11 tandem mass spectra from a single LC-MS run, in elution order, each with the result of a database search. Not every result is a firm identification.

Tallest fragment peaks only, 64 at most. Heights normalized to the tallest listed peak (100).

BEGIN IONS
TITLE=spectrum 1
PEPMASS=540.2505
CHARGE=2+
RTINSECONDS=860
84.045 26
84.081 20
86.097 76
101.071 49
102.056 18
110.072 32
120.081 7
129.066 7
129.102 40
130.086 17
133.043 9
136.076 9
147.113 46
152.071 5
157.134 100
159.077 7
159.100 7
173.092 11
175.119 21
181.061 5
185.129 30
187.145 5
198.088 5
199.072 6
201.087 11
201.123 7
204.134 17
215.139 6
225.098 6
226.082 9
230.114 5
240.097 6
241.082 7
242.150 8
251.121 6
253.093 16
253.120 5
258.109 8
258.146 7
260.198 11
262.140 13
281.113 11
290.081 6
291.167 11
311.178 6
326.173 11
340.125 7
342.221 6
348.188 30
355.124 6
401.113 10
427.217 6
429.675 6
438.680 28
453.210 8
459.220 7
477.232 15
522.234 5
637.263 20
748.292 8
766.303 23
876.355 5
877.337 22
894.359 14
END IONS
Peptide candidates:
  ALQEC(cam)EGSGK via the M+1 peak (very strong)
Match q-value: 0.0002; Taxon: Caenorhabditis elegans; Stretches of unproven order: A1-L2
Fragment ions: E-H2O immonium (84.05), K-NH3 immonium (84.08), L/I immonium (86.10), Q immonium (101.07), E immonium (102.06), y1-H2O (129.10), y1-NH3 (130.09), C(cam) immonium (133.04), y1 (147.11), a2 (157.13), b2 (185.13), y2 (204.13), y5-H2O++ (230.11), int. QE-H2O (240.10), int. LQ (242.15), int. QE (258.11), int. EC(cam) (290.08), y3 (291.17), y4 (348.19), y8-H2O++ (438.68), y5-H2O (459.22), y5 (477.23), y6 (637.26), y7-H2O (748.29), y7 (766.30), y8-H2O (876.36), y8-NH3 (877.34), y8 (894.36)

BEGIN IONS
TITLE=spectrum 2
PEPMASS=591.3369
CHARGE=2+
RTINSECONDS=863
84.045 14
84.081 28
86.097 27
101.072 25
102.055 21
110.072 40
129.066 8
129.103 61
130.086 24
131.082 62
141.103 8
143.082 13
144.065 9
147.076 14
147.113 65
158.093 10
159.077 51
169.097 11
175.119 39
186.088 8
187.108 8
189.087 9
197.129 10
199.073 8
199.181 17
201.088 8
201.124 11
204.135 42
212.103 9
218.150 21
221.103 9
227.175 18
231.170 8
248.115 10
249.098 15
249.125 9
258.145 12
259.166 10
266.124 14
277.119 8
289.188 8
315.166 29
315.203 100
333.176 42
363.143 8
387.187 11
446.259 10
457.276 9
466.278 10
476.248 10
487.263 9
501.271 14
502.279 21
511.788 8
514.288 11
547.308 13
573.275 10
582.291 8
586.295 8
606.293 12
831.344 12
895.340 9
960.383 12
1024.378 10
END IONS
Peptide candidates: no peptide assigned

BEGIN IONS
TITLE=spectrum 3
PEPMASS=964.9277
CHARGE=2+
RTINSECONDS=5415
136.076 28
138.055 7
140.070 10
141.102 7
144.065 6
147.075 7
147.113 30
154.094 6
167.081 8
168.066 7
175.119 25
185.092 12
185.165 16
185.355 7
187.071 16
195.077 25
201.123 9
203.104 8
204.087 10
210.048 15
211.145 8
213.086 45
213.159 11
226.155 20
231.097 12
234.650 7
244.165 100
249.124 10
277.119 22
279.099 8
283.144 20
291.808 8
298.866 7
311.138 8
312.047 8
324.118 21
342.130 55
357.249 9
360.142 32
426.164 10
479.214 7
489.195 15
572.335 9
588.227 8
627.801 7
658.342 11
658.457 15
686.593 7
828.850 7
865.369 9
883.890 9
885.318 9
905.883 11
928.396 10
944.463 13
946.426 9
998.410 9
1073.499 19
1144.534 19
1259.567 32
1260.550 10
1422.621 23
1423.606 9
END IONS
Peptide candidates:
  ETEFYDAEN(deam)QENTIPK (moderate)
  ETEFYDAENQ(deam)ENTIPK (very weak)
These differ only in where the modification sits.
Taxon: Caenorhabditis elegans
Fragment ions (best match): Y immonium (136.08), y1 (147.11), int. DA (187.07), a2 (203.10), int. IP (211.15), b2-H2O (213.09), y2-H2O (226.16), b2 (231.10), y2 (244.17), int. EF-CO (249.12), int. EF (277.12), int. FY-CO (283.14), int. FY (311.14), b3-H2O (342.13), y3 (357.25), b3 (360.14), int. FYD (426.16), b4-H2O (489.20), y5 (572.34), y8 (944.46), y9 (1073.50), y10 (1144.53), y11 (1259.57), y12 (1422.62)

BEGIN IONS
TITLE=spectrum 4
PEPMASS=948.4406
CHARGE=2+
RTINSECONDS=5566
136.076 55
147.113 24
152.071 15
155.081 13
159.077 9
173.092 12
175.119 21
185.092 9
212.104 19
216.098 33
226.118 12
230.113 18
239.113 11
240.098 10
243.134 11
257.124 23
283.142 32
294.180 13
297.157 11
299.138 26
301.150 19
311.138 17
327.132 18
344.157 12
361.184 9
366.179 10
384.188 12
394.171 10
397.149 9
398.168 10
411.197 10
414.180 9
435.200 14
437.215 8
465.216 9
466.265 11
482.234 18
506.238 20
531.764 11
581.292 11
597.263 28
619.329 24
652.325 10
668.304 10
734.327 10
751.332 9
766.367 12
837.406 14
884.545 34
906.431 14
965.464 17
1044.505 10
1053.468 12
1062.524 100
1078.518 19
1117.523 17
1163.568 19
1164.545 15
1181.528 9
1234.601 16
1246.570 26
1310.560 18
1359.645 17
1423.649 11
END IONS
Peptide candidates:
  SQQQLEQM(ox)TADLAMER via the M+1 peak (very strong)
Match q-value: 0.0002; Taxon: Caenorhabditis elegans; Stretches of unproven order: S1-Q2, T9-D11, M14-E15
Fragment ions: y1 (175.12), b2 (216.10), b3-NH3 (327.13), b3 (344.16), y3 (435.20), y4 (506.24), y5 (619.33), y8 (906.43), y9 (1053.47), y10-CH4SO (1117.52), y10 (1181.53), y11-CH4SO (1246.57), y11 (1310.56), y12 (1423.65)

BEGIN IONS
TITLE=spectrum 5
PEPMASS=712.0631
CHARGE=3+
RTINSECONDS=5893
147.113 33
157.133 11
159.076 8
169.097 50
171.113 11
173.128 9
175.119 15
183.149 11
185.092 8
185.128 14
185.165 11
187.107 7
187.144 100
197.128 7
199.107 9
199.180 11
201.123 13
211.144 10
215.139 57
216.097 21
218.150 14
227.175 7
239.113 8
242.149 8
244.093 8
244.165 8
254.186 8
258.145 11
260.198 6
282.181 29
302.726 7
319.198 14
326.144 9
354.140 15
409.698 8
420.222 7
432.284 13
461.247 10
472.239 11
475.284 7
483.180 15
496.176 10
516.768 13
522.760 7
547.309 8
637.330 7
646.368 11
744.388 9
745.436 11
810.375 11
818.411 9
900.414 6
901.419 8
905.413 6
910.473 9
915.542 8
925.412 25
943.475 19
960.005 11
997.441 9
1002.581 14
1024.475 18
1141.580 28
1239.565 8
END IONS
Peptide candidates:
  TLVNTHTHQVSGIVVDITAK via the M+1 peak (very strong)
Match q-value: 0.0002; Taxon: Caenorhabditis elegans; Stretches of unproven order: T1-L2, N4-Q9, G12-I13
Fragment ions: y1 (147.11), a2 (187.14), b2-H2O (197.13), y2-NH3 (201.12), b2 (215.14), y2 (218.15), int. SGI (258.15), y3 (319.20), y4 (432.28), b9++ (516.77), y5 (547.31), y6 (646.37), b14++ (744.39), y7 (745.44), y17++ (910.47), y9 (915.54), y18++ (960.01), y10 (1002.58)

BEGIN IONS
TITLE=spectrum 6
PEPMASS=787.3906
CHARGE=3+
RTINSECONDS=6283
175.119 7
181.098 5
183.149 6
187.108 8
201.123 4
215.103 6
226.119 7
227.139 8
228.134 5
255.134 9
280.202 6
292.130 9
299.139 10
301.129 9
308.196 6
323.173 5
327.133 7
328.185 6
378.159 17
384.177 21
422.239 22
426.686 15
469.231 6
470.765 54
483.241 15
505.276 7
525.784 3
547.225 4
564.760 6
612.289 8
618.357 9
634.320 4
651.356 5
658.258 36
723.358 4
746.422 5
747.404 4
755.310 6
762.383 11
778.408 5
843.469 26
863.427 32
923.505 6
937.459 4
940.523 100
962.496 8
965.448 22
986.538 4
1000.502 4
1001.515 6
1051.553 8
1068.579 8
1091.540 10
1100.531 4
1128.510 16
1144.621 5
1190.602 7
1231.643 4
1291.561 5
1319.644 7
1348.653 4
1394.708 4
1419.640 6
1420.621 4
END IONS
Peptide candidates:
  YHN(deam)GGQPPIYYQPPQITQTR via the M+1 peak (strong)
Taxon: Caenorhabditis elegans; Stretches of unproven order: Y1-H2, N3-Q6, T17-T19
Fragment ions: y1 (175.12), int. QP (226.12), int. YQ (292.13), int. YY-CO (299.14), b2 (301.13), int. PPI (308.20), int. QPP (323.17), int. YY (327.13), b7++ (378.16), y7++ (422.24), b8++ (426.69), y8++ (470.77), y4 (505.28), y9-H2O++ (525.78), b10++ (564.76), y5 (618.36), int. PPIYY (634.32), b6 (658.26), y6 (746.42), b7 (755.31), int. PPIYYQ (762.38), y7 (843.47), a9 (937.46), y8 (940.52), b9 (965.45), y9-NH3 (1051.55), y9 (1068.58), b10 (1128.51), y10 (1231.64), y11 (1394.71), b12 (1419.64)

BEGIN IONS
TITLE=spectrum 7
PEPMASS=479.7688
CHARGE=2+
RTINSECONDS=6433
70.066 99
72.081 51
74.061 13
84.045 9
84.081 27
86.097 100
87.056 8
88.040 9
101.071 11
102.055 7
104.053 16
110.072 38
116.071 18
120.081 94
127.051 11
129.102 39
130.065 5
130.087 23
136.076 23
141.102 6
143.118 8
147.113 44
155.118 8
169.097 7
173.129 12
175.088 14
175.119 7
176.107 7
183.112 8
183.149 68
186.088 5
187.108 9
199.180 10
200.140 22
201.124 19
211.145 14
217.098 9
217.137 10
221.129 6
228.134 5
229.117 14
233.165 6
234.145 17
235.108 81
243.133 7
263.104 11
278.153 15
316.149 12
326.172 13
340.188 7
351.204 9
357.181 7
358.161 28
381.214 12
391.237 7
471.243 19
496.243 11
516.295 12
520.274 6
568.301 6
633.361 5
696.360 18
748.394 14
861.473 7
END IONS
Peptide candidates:
  PIDIELMK (very strong)
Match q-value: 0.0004; Taxon: Caenorhabditis elegans; Stretches of unproven order: none
Fragment ions: P immonium (70.07), E-H2O immonium (84.05), K-NH3 immonium (84.08), L/I immonium (86.10), D immonium (88.04), E immonium (102.06), M immonium (104.05), y1-H2O (129.10), y1-NH3 (130.09), y1 (147.11), a2 (183.15), b2 (211.15), y2 (278.15), b3 (326.17), int. DIE (358.16), y3 (391.24), int. IDIE (471.24), y4 (520.27), b5 (568.30), y5 (633.36), y6 (748.39), y7 (861.47)

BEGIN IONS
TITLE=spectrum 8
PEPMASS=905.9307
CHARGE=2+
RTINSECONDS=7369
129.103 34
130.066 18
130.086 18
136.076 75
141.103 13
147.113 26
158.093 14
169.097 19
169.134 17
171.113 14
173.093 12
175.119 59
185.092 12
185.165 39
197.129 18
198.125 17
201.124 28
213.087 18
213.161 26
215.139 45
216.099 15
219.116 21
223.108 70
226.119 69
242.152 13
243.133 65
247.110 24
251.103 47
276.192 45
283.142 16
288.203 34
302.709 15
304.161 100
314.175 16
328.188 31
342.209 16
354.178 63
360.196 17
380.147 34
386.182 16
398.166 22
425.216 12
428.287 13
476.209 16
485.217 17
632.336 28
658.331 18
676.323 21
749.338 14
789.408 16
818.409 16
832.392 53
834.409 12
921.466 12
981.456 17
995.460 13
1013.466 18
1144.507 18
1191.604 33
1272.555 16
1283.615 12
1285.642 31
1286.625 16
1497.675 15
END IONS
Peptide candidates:
  LEAPQQM(diox)YWNTELR (weak)
  LEAPQQMYW(diox)NTELR (very weak)
These differ only in where the modification sits.
Fragment ions (best match): Y immonium (136.08), y1-NH3 (158.09), y1 (175.12), a2 (215.14), b2 (243.13), y2 (288.20), b3 (314.18), int. PQQ (354.18), int. APQQ (425.22), y5 (632.34), y11++ (749.34), y6 (818.41), y8 (1144.51), y9 (1272.56), y11 (1497.68)

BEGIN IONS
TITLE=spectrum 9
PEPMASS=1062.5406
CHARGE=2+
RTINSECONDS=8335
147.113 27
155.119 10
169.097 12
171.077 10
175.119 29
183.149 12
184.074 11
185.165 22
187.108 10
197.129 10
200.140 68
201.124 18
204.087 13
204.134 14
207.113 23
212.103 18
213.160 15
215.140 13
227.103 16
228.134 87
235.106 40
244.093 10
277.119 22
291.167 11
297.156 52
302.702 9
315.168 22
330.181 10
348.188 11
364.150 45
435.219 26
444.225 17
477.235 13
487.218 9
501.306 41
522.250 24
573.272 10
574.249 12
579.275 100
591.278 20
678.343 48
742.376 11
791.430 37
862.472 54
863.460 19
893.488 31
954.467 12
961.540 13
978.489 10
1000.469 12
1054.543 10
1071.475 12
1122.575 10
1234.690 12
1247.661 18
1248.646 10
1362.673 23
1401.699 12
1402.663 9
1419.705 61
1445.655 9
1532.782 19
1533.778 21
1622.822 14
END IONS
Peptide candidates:
  NISFEIGN(deam)GQTVALVGSSGSGK via the M+1 peak (strong)
Stretches of unproven order: N1-I2, F4-E5, G9-T11
Fragment ions: y1 (147.11), int. LV-CO (185.17), y2-NH3 (187.11), a2 (200.14), int. IS (201.12), y2 (204.13), int. SF-CO (207.11), int. LV (213.16), b2 (228.13), int. SF (235.11), int. FE (277.12), y3 (291.17), b3-H2O (297.16), b3 (315.17), y4-H2O (330.18), y4 (348.19), int. SFE (364.15), y5 (435.22), b4-H2O (444.23), int. ISFE (477.24), y6 (522.25), b5-H2O (573.27), b5-NH3 (574.25), y7 (579.28), b5 (591.28), y8 (678.34), y9 (791.43), y10 (862.47), y11 (961.54), y14 (1247.66), y15 (1362.67), y16-H2O (1401.70), y16-NH3 (1402.66), y16 (1419.71), y17 (1532.78), y17 M+1 (1533.78)

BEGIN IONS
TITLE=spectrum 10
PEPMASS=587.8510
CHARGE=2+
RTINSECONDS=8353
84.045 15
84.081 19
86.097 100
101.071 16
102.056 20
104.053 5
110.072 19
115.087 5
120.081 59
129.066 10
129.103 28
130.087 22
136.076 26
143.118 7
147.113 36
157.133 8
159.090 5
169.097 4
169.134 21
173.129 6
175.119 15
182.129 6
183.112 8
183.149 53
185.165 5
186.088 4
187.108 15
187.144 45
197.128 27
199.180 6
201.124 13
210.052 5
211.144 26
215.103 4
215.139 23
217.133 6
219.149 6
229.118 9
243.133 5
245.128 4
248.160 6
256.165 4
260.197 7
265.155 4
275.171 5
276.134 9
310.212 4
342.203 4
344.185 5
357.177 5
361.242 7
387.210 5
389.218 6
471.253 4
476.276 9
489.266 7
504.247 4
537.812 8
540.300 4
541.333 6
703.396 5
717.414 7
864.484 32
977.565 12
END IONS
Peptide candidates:
  VPIFQIDLTK via the M+1 peak (very strong)
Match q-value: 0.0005; Taxon: Caenorhabditis elegans; Stretches of unproven order: Q5-I6
Fragment ions: Q-NH3 immonium (84.05), K-NH3 immonium (84.08), L/I immonium (86.10), Q immonium (101.07), F immonium (120.08), y1-H2O (129.10), y1-NH3 (130.09), y1 (147.11), a2 (169.13), b2 (197.13), y2 (248.16), b3 (310.21), int. IDL (342.20), int. QID (357.18), y3 (361.24), int. IFQ (389.22), y4 (476.28), int. FQID (504.25), y9++ (537.81), y6 (717.41), y7 (864.48), y8 (977.57)

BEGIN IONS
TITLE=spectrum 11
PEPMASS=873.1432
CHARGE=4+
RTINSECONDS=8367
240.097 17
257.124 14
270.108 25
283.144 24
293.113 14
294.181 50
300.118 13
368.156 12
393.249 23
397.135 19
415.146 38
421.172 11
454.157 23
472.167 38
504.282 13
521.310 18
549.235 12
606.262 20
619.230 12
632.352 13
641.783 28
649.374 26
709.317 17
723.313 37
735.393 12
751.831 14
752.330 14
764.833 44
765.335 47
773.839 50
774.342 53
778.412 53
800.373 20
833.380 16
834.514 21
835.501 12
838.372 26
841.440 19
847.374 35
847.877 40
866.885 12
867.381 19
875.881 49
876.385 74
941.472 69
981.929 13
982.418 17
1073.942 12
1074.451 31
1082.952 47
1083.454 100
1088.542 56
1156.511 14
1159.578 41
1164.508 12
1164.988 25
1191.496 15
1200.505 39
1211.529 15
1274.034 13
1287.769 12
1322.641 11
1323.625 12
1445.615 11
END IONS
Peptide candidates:
  HSSSGC(cam)PNRIDAYTFGPDSDYAFYEQQVFK via the M+3 peak (very strong)
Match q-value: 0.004; Taxon: Caenorhabditis elegans; Stretches of unproven order: H1-D11, P17-D18, S19-D20, F29-K30
Fragment ions: int. QQ (257.12), int. GPD (270.11), int. YE (293.11), y2 (294.18), int. PDS (300.12), y3 (393.25), int. PDSD (415.15), int. YEQ (421.17), y4-NH3 (504.28), y4 (521.31), b11++ (606.26), b12++ (641.78), y5 (649.37), b13++ (723.31), b14-H2O++ (764.83), b14-NH3++ (765.34), b14++ (773.84), b14++ M+1 (774.34), y6 (778.41), b15-H2O++ (838.37), b15++ (847.37), b15++ M+1 (847.88), b16-H2O++ (866.89), b16-NH3++ (867.38), b16++ (875.88), b16++ M+1 (876.39), y7 (941.47), b18++ (981.93), b20-H2O++ (1073.94), b20-NH3++ (1074.45), b20++ (1082.95), b20++ M+1 (1083.45), y8 (1088.54), y9 (1159.58), b22-NH3++ (1191.50), b11 (1211.53), y10 (1322.64), b13 (1445.62)

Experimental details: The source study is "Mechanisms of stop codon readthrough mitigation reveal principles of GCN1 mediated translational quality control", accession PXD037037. The study covers Caenorhabditis elegans and Homo sapiens. Protease used: trypsin. Acquired on Q Exactive HF with HCD.